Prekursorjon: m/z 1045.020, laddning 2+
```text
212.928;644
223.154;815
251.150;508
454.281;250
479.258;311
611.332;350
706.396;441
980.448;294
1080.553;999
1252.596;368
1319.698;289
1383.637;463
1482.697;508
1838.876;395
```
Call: HIEVQVMGDGAGNAVHLGER (good)
PTMs: none | Molecular formula: C87H141N29O29S | Theoretical neutral mass: 2088.0171 Da | Cleavages seen: 7 of 19 | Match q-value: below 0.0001 | Protein: Biotin carboxylase (accC, Q57DK3) | Residues: 208-227 | Protein's organism: Brucella abortus | Neutral mass: 2088.025 Da | Residues whose order the peaks leave open: H1-I2, E3-V4, G8-D9, G10-V15, H16-R20
Identified fragments:
```text
212.928;644 n/a
223.154;815 a2
251.150;508 b2
454.281;250 n/a
479.258;311 b4
611.332;350 y5
706.396;441 b6
980.448;294 n/a
1080.553;999 y11
1252.596;368 y13
1319.698;289 n/a
1383.637;463 y14
1482.697;508 y15
1838.876;395 y18
```

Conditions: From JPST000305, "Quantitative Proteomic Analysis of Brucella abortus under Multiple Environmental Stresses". This sample is of Brucella abortus origin. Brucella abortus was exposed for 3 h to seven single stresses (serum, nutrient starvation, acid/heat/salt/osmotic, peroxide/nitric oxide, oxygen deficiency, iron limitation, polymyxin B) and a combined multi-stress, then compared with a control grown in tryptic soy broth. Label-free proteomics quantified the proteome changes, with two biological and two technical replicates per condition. Digestion protease: trypsin. Mass spectrometer used: Q Exactive.